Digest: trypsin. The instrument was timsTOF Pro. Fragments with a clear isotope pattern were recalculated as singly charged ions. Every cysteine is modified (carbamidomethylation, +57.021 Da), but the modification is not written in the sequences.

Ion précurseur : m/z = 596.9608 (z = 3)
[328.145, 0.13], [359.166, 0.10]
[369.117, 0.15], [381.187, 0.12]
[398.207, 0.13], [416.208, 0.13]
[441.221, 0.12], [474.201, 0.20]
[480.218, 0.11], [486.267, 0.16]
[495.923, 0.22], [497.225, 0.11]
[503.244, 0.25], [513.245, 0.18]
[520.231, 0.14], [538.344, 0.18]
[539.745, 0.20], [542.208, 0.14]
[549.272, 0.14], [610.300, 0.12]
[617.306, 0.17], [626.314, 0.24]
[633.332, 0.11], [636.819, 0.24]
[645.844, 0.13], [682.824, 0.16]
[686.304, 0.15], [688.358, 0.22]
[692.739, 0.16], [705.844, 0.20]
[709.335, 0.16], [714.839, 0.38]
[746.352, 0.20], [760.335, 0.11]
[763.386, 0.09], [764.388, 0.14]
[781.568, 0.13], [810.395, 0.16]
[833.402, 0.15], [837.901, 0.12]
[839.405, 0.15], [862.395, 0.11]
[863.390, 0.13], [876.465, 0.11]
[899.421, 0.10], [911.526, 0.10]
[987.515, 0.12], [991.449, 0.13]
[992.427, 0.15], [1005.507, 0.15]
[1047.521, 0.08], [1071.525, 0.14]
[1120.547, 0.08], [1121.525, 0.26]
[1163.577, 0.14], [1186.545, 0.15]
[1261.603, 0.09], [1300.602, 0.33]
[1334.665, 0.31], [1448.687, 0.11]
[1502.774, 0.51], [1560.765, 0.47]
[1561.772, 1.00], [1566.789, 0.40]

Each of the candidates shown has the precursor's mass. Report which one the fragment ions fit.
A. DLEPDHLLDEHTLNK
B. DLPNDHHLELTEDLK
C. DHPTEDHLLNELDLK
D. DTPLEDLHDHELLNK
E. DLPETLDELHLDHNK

Choice E (DLPETLDELHLDHNK).

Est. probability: 99%
Explained peaks:
513.245 y4
626.314 y5
763.386 y6
876.465 y7
1005.507 y8
1120.547 y9
617.306 y10^2
1334.665 y11
1560.765 y13
1163.577 b10
381.187 y3-NH3
746.352 y6-NH3
987.515 y8-H2O
480.218 int. LDHN